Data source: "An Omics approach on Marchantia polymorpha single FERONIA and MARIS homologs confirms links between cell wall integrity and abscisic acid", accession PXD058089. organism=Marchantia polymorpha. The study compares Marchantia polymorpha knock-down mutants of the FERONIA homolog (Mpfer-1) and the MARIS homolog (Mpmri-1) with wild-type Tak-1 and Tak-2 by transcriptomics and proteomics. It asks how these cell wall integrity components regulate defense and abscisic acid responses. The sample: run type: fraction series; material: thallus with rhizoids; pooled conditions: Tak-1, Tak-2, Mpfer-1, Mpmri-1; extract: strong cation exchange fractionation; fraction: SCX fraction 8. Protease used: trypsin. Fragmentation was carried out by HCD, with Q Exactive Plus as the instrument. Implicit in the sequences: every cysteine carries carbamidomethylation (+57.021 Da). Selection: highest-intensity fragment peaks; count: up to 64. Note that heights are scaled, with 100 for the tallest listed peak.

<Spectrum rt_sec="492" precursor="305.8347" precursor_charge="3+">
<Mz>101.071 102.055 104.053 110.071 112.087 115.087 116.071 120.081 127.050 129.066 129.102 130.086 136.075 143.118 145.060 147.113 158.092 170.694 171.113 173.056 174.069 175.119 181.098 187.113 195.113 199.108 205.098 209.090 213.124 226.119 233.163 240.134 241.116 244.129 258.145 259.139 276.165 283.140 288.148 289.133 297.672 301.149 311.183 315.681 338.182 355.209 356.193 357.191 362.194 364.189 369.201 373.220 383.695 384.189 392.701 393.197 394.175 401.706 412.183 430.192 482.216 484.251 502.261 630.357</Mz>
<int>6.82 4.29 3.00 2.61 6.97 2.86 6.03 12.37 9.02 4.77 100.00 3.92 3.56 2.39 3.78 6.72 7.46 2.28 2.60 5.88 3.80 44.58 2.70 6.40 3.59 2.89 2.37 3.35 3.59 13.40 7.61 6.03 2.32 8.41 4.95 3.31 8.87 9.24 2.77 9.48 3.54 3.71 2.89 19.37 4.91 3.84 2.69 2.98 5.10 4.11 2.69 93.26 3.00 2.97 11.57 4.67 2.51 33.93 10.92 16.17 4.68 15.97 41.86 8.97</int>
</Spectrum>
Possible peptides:
1) LGDKEPTR (prob. 99%)
Modifications: none; Elemental formula: C38H66N12O14; Calculated mass: 914.4821 Da; Error: +0.1 ppm; Protein: ABC transporter domain-containing protein (AXG93_531s1170, A0A176VP08); Protein's organism: Marchantia polymorpha; Stretches of unproven order: none
Fragment assignments:
y1: 175.119
y2: 276.165
y3: 373.220
y3++: 187.113
y4: 502.261
y5: 630.357
y5++: 315.681
y7++: 401.706
b2: 171.113
y1-NH3: 158.092
y2-NH3: 259.139
y3-H2O: 355.209
y3-NH3: 356.193
y4-H2O: 484.251
y6-H2O++: 364.189
y7-H2O++: 392.701
y7-NH3++: 393.197
b4-NH3++: 199.108
a2: 143.118
a3: 258.145
internal-GD-CO: 145.060
internal-GD: 173.056
internal-DK: 244.129
internal-GDK: 301.149
internal-GDKE: 430.192
immonium E: 102.055
immonium R-NH3: 112.087